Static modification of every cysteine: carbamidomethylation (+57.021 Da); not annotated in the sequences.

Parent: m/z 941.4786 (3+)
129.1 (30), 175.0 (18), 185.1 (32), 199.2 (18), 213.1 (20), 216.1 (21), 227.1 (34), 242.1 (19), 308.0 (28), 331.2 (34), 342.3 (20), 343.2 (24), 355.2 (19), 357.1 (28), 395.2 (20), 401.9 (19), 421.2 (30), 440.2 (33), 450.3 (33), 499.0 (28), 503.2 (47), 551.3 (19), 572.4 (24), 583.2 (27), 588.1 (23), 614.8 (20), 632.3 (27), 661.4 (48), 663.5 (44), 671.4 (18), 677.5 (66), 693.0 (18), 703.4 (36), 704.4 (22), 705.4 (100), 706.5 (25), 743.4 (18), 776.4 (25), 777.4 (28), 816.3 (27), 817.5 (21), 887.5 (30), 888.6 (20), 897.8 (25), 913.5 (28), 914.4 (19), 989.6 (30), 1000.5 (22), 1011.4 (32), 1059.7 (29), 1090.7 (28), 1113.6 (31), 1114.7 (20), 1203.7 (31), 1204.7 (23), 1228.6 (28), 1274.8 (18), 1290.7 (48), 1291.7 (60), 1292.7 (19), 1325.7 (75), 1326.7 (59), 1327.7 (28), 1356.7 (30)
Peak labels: y1 (175.0); y6 (776.4); y7 (913.5); y8 (1000.5); y9 (1113.6); y10 (1228.6); y10++ (614.8); y11 (1325.7); y17++ (1011.4); y18++ (1059.7); b7 (705.4); b8++ (401.9); b9++ (450.3); b10++ (499.0); b13++ (693.0); y5 or y11++ (663.5); b7 isotope (706.5); y7 isotope (914.4); y9 isotope (1114.7); y11 isotope (1326.7)
Sequence: GPRPPTVPPPMQELPDLSHLTEEER
Posterior probability: 0.99
Also possible: nothing close
Mods: none; Calculated monoisotopic mass: 2821.4069 Da; Precursor error: +2.5 ppm; Share of listed intensity explained: 35%; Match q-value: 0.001; Protein match: Regulating synaptic membrane exocytosis protein 1 (Rims1, Q9JIR4); Location: 9-33; Species: Rattus norvegicus; Observed mass: 2821.414 Da

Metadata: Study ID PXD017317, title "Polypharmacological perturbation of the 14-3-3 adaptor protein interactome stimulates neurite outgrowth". Species of origin: Rattus norvegicus. Sample details: material: cortical neuron lysate; time: 7 days in vitro; extract: GST-14-3-3 epsilon pull-down. Protease: trypsin. Instrument for these spectra: Orbitrap Fusion. MS2 resolution: low (0.5 m/z tolerance).